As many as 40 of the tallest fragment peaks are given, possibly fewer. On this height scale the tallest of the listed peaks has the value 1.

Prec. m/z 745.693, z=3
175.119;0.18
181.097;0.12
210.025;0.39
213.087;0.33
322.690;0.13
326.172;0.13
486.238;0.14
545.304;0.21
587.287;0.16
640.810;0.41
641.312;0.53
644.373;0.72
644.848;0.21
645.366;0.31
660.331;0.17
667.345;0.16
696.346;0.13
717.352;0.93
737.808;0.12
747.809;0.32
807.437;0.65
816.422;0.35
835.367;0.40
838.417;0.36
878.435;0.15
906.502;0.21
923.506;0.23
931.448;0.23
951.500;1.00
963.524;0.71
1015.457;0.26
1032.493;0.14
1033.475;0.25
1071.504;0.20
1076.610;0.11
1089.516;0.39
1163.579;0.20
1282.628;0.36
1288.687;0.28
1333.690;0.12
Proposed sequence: MPSAVGYQ(deam)PTLGTDVGDLQER 95%
Modified residues: deamidation on Q8 | Monoisotopic mass: 2234.0525 Da | Matched intensity: 31% | Protein match: ATP synthase subunit beta (atpD, P26527) | Protein positions: 282-302 | Organism: Synechocystis sp. | Residues the ladder does not order: M1-V5, G6-Q8, P9-T10, L18-E20
What each peak is: 175.119 [y1]; 486.238 [b5]; 545.304 [y4]; 660.331 [y5]; 717.352 [y6]; 816.422 [y7]; 835.367 [b8]; 931.448 [y8]; 1015.457 [b10-H2O]; 1032.493 [y9]; 1033.475 [b10]; 1071.504 [y10-H2O]; 1089.516 [y10]

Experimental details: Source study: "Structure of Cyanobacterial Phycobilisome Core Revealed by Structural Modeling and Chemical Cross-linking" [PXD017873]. The sample was prepared from Synechocystis sp. PCC 6803 substr. GT-S. The study aims to model the structure of the cyanobacterial phycobilisome core and its coupling to the photosystems. Isolated phycobilisome core preparations were cross-linked with an isotope-coded cross-linker, and the cross-links were identified by mass spectrometry. The cross-link restraints were combined with homology modeling. Conditions of this sample: treatment: BS3 chemical cross-linking. Protease: trypsin. Mass spectrometer used: Q Exactive HF.